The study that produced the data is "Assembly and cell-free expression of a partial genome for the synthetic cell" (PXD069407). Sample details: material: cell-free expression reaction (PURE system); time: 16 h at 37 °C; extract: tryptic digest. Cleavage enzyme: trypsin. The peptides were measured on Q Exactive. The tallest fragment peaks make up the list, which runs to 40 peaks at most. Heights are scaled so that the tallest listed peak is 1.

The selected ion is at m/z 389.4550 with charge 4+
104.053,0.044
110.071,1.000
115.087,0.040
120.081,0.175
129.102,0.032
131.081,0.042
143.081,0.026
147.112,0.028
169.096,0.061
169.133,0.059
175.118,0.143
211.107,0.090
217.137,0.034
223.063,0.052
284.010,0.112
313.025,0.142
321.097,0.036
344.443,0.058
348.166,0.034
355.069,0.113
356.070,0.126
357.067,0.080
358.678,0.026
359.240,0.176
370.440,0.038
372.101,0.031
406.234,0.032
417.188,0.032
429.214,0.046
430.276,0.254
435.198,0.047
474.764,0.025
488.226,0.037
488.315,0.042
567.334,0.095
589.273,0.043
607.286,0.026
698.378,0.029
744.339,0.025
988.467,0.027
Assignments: 104.053 Imm-M | 110.071 Imm-H | 115.087 AA-CO internal | 143.081 AA internal | 175.118 y1+ | 211.107 b2+ | 348.166 b3+ | 359.240 y3+ | 406.234 y7++ | 417.188 b4-H2O+ | 429.214 b8++ | 430.276 y4+ | 435.198 b4+ | 474.764 y8++ | 488.226 b5-H2O+ | 567.334 y5+ | 589.273 b6-H2O+ | 607.286 b6+ | 698.378 y6+ | 744.339 b7+ | 988.467 b9+
Peptide call: LN[-17.0265]HSATHLMHAALR
Probability correct: 0.70
Measured neutral mass: 1553.791 Da